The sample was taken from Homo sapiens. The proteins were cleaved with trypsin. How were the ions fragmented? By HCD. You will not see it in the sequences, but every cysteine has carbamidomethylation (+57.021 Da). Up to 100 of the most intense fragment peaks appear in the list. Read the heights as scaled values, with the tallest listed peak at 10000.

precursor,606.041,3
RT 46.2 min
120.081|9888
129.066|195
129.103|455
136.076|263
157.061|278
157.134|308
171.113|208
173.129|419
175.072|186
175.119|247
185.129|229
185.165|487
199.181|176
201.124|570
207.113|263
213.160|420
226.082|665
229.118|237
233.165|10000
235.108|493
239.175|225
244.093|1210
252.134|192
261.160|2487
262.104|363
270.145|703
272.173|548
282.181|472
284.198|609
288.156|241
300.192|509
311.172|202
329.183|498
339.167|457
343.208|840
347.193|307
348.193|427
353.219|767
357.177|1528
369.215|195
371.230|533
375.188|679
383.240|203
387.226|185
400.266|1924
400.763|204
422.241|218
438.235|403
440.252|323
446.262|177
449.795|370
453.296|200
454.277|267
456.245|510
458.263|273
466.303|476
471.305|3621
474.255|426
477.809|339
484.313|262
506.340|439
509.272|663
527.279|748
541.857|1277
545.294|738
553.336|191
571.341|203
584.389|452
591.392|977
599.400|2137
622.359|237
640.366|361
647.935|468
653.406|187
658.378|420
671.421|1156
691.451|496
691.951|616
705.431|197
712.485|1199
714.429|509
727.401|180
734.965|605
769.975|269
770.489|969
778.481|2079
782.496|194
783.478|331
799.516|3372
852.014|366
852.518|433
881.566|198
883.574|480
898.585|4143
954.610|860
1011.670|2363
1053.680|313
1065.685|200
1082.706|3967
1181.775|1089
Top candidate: LFSSSLVAIVSLKAPRK
Confidence: near certain
Also possible: none close
Formula: C84H146N22O22 | Explained intensity: 76% | Cleavages seen: 14 of 16 | Protein: WD repeat domain phosphoinositide-interacting protein 2 (WIPI2, Q9Y4P8) | Location: 82-98 | Taxon: Homo sapiens | Order not shown by the fragments: P15-K17
Ion assignments: 120.08 is immonium F | 129.10 is y1-18 | 157.06 is int SS-18 | 157.13 is int AI-28 | 171.11 is int VA | 173.13 is int SL-28 | 175.07 is int SS | 185.13 is int AI | 185.17 is int LV-28 | 201.12 is int SL | 207.11 is int FS-28 | 213.16 is int LV | 233.17 is a2 | 235.11 is int FS | 244.09 is int SSS-18 | 261.16 is b2 | 262.10 is int SSS | 270.15 is int SSL-18 | 282.18 is int SLV-18 | 284.20 is int LVA | 288.16 is int SSL | 300.19 is int SLV | 348.19 is b3 | 371.23 is int SLVA | 375.19 is int SSSL | 383.24 is y3-17 | 387.23 is int SSLV | 400.27 is y3 | 449.80 is y8^2+ | 453.30 is y4-18 | 454.28 is y4-17 | 471.31 is y4 | 506.34 is y9^2+ | 541.86 is y10^2+ | 591.39 is y11^2+ | 599.40 is y5 | 647.94 is y12^2+ | 691.45 is y13^2+ | 691.95 is y13^2+ M+1 | 712.49 is y6 | 734.97 is y14^2+ | 769.98 is y15-17^2+ | 778.48 is y15^2+ | 782.50 is y7-17 | 799.52 is y7 | 852.01 is y16^2+ | 852.52 is y16^2+ M+1 | 881.57 is y8-17 | 898.59 is y8 | 1011.67 is y9 | 1065.69 is y10-17 | 1082.71 is y10 | 1181.78 is y11